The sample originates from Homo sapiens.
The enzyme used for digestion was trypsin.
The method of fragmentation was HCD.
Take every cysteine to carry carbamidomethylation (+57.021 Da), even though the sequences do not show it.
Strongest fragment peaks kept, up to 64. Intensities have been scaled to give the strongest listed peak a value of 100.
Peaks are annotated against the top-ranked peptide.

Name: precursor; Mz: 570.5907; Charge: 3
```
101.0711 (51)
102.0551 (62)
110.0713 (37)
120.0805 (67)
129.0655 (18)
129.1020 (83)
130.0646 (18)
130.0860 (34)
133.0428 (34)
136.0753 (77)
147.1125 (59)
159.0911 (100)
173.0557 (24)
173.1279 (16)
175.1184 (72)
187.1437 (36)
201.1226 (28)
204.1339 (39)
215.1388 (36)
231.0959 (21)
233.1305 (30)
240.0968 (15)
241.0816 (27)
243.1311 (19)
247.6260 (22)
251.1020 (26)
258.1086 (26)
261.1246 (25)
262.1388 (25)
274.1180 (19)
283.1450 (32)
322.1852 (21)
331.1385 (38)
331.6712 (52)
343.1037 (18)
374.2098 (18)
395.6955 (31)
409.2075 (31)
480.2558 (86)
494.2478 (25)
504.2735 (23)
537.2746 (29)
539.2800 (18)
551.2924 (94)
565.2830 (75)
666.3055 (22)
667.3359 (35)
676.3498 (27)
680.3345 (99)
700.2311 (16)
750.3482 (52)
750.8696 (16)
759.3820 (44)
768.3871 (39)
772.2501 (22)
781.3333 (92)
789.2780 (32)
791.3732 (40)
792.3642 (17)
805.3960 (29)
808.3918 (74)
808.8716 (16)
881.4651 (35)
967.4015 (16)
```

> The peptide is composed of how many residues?
The peptide is 15 residues long.

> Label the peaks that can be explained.
175.1184: y(1) +R, 322.1852: y(2) +F, 480.2558: y(4) +GT, 551.2924: y(5) +A, 680.3345: y(6) +E, 808.3918: y(7) +Q, 789.2780: b(7), 791.3732: y(7)-17, 395.6955: y(7)-18^2, 343.1037: b(3)-18, 700.2311: b(6)-18, 772.2501: b(7)-17, 102.0551: a(1), 240.0968: internal EAG-18, 258.1086: internal EAG, 101.0711: imm. Q, 120.0805: imm. F, 133.0428: imm. C(cam)

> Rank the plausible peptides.
  EACNQDALQEAGTFR: very high, 99%